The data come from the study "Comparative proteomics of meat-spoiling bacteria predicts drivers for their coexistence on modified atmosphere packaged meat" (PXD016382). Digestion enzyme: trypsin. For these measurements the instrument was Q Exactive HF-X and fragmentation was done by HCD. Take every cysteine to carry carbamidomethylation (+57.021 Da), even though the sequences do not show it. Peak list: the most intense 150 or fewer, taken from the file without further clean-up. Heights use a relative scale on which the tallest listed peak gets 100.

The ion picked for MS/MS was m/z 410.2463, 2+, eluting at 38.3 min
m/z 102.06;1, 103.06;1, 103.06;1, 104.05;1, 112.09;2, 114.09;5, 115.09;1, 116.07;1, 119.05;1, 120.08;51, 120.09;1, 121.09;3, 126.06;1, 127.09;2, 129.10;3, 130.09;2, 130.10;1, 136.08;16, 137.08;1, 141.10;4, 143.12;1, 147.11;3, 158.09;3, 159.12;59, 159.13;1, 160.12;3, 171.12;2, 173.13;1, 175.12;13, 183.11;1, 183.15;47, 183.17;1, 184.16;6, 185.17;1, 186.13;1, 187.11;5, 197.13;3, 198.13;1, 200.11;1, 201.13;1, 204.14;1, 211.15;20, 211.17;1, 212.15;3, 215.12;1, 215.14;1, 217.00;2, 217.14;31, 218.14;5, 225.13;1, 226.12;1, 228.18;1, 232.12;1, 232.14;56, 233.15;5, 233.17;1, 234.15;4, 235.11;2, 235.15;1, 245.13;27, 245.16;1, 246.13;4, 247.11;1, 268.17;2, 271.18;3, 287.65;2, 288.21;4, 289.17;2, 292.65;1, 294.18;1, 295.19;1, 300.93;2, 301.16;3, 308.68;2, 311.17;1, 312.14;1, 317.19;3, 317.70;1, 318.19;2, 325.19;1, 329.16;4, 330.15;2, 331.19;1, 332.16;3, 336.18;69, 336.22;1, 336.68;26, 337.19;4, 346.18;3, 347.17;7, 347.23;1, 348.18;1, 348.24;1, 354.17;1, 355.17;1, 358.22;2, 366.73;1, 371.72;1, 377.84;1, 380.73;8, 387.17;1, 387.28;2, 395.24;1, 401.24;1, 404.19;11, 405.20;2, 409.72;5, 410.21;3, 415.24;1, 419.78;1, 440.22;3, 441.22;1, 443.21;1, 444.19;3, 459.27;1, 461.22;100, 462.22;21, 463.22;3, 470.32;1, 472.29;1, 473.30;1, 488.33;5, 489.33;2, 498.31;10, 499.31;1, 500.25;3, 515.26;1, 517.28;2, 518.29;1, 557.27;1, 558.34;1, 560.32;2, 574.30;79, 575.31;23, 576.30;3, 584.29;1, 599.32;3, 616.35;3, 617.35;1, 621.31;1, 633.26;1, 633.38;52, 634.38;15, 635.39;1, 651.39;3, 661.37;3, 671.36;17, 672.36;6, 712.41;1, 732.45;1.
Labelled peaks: 175.12 y1+, 288.21 y2+, 387.28 y3+, 470.32 y4+, 633.38 y5+, 317.19 y5++, 732.45 y6+, 366.73 y6++, 187.11 b2+, 158.09 y1-NH3+, 271.18 y2-NH3+, 616.35 y5-NH3+, 308.68 y5-NH3++, 358.22 y6-NH3++, 332.16 b3-H2O+, 159.12 a2+, 401.24 precursor-H2O++, 346.18 internal VYT(-h2o), 459.27 internal YT(-h2o)VI, 112.09 Imm-R-NH3, 136.08 Imm-Y, 137.08 Imm-Y isotope, 160.12 a2+ isotope, 317.70 y5++ isotope, 617.35 y5-NH3+ isotope, 634.38 y5+ isotope, 635.39 y5+ 2nd isotope
Leading candidate: SVYT(-h2o)VIR
Confidence: very weak
Also possible: none
Neutral mass: 818.478 Da